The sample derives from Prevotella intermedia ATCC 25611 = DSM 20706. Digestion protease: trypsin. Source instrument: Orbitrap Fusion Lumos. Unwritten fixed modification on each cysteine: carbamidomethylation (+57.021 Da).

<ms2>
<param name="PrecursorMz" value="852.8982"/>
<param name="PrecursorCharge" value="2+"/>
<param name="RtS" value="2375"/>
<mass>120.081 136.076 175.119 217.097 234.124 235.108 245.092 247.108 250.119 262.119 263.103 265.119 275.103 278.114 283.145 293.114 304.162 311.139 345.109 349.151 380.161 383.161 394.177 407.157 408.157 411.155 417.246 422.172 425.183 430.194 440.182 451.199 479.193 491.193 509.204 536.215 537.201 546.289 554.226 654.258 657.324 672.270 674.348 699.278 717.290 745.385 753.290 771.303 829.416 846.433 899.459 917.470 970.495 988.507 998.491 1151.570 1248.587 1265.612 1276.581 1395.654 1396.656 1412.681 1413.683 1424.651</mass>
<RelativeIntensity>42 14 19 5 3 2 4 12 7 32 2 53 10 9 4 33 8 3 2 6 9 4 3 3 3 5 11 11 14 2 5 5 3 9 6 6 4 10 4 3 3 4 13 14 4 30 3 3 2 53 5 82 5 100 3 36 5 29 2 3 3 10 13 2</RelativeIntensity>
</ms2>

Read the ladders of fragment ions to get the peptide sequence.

The precursor's neutral mass is 1703.782 Da, given m/z 852.8982 and charge 2+.

Starting from water plus a proton (19.018), the y series reads from the C-terminus:
y1 175.119: +156.101 = R
y2 304.162: +129.043 = E
y3 417.246: +113.084 = L/I
y4 546.289: +129.043 = E
y5 674.348: +128.059 = Q
y6 745.385: +71.037 = A
y7 846.433: +101.048 = T
y8 917.470: +71.037 = A
y9 988.507: +71.037 = A
y10 1151.570: +163.063 = Y
y11 1265.612: +114.042 = N
y12 1412.681: +147.069 = F
Interval from the last y ion to the full peptide (MH+): 292.11 = a gap that may be E + Y (this step gives no order)

b ions: N-terminus first, starting mass one proton (1.007):
b2 293.114: +292.107 = a gap that may be E + Y (this step gives no order)
b3 440.182: +147.068 = F
b4 554.226: +114.044 = N
b5 717.290: +163.064 = Y

Result: [292.107 Da]FNYAATAQELER, incomplete where a mass is shown. Read L as L or I.

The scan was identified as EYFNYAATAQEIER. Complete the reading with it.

292.107 Da is EY, whose residues add up to 292.106.
Calculated mass 1703.779 Da; observed 1703.782 Da.

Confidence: very strong, 99%
Assigned peaks:
988.507	y9+
917.470	y8+
265.119	a2+
846.433	y7+
120.081	immonium F
1151.570	y10+
293.114	b2+
262.119	int(FN)
745.385	y6+
1265.612	y11+
175.119	y1+
699.278	b5-H2O+
425.183	int(YFN)
136.076	immonium Y
1413.683	y12+ M+1
674.348	y5+
417.246	y3+
422.172	b3-H2O+
1412.681	y12+
546.289	y4+
275.103	b2-H2O+
278.114	int(NY)
304.162	y2+
250.119	int(NY-CO)
536.215	b4-H2O+
349.151	int(NYA)
899.459	y8-H2O+
440.182	b3+
1248.587	y11-NH3+
970.495	y9-H2O+
537.201	b4-NH3+
717.290	b5+
554.226	b4+
283.145	int(YF-CO)
1396.656	y12-NH3+ M+1
234.124	int(FN-CO)
311.139	int(YF)
771.303	b6-NH3+
1395.654	y12-NH3+
657.324	y5-NH3+
430.194	int(TAQE)
235.108	int(YA)